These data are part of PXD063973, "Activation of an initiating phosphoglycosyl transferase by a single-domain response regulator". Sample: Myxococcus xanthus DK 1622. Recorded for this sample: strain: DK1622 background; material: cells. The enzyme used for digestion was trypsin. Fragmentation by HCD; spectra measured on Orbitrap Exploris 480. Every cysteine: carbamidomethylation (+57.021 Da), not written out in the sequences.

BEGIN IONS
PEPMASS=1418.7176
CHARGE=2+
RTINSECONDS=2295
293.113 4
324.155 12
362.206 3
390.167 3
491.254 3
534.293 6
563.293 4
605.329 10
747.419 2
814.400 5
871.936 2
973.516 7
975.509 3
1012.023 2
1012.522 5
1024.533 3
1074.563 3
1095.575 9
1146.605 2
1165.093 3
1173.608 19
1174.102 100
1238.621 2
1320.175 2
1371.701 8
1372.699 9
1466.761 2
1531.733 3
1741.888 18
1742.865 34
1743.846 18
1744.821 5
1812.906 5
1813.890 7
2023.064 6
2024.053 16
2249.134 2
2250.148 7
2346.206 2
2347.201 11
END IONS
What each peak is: 1173.608 [y22++]; 1741.888 [y16]; 324.155 [int EPP]; 605.329 [int PPEPLA]; 1095.575 [b10]; 1372.699 [y13 isotope]; 1371.701 [y13]; 973.516 [y9]; 2023.064 [y19]; 534.293 [int PPEPL]; 814.400 [b7]; 1012.522 [y19++ isotope]; 1812.906 [y17]; 563.293 [y5]; 390.167 [int YEP]; 1165.093 [y22-NH3++]; 491.254 [b4]; 362.206 [b3]; 1531.733 [y14]; 1074.563 [y10]; 1024.533 [b9]; 1012.023 [y19++]; 2249.134 [y21]; 2346.206 [y22]; 747.419 [y7]
Rank 1: VVYEPPEPLAPLCPEATPEAISAVMR, 90%
Modifications: only the fixed ones | Elemental formula: C127H202N30O39S2 | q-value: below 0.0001 | Protein: Serine/threonine protein kinase (MXAN_6183, Q1CZ59) | Taxon: Myxococcus xanthus | Neutral mass: 2835.421 Da | Stretches of unproven order: V1-Y3, P6-E7, P8-L9, P11-L12, P14-A16, P18-E19, A20-I21, S22-R26